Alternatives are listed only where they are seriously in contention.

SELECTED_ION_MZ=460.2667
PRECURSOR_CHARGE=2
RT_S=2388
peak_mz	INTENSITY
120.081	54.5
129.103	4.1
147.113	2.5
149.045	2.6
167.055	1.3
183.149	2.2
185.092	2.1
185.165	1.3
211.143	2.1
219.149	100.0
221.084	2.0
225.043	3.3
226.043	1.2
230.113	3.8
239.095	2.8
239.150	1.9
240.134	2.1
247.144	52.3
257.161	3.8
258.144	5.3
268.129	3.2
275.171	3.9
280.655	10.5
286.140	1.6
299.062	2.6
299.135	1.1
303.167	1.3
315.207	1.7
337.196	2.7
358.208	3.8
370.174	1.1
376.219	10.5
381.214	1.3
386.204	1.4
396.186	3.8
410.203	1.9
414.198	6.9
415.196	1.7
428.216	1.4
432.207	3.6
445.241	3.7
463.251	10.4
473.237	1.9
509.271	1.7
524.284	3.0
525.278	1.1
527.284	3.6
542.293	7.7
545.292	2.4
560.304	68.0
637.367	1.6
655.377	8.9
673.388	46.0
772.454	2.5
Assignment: FVLPSTQK, secure, 99%
PTMs: none
Calculated monoisotopic mass: 918.5175 Da
Mass error: +1.5 ppm
Intensity explained: 88%
Protein match: Lymphocyte transmembrane adapter 1 (LAX1, Q8IWV1)
Protein positions: 217-224
Neutral mass: 918.519 Da
Identified fragments:
- y1, 147.113
- y2, 275.171
- y3, 376.219
- y4, 463.251
- y5, 560.304
- y5++, 280.655
- y6, 673.388
- y6++, 337.196
- y7, 772.454
- b2, 247.144
- y1-H2O, 129.103
- y2-H2O, 257.161
- y2-NH3, 258.144
- y3-H2O, 358.208
- y4-H2O, 445.241
- y5-H2O, 542.293
- y6-H2O, 655.377
- a2, 219.149
- LP-CO internal, 183.149
- PS internal, 185.092
- LP internal, 211.143
- TQ internal, 230.113
- PST-H2O internal, 268.129
- PST internal, 286.140
- PSTQ internal, 414.198
- immonium F, 120.081

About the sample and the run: Taxonomy: Homo sapiens. Fragmentation | HCD.